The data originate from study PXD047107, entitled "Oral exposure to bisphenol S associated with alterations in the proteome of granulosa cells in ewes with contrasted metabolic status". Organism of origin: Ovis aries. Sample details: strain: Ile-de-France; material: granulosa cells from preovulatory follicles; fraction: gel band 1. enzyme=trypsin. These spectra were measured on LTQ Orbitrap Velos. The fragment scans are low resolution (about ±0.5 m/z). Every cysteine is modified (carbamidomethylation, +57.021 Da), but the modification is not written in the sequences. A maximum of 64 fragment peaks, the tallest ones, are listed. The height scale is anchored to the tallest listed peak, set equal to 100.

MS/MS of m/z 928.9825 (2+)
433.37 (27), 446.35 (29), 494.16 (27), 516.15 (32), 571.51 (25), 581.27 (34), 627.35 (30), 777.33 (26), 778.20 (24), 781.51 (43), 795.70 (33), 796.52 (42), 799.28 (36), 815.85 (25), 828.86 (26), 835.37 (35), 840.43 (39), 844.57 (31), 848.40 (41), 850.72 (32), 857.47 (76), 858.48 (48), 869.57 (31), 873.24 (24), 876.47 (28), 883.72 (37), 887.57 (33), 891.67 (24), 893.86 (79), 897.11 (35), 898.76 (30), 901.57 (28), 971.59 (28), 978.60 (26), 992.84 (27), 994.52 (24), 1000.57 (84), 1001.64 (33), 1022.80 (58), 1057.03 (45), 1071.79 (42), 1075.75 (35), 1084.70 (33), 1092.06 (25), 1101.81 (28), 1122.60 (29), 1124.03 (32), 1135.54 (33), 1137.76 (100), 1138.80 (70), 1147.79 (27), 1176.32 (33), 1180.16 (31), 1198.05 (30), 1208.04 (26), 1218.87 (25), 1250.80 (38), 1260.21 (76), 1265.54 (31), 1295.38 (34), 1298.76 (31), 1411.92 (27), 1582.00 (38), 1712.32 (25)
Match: SNYELIDILSQLGIEK plus a sodium ion in place of a proton (+21.982 Da), site not determined (fairly confident)
Measured neutral mass: 1855.950 Da
Marked peaks:
446.35	y4
494.16	b4
828.86	y14++
840.43	b7-NH3
857.47	b7
858.48	b7 M+1
887.57	y8
1000.57	y9
1001.64	y9 M+1
1137.76	y10
1138.80	y10 M+1
1250.80	y11
1298.76	b11
1411.92	b12
1582.00	b14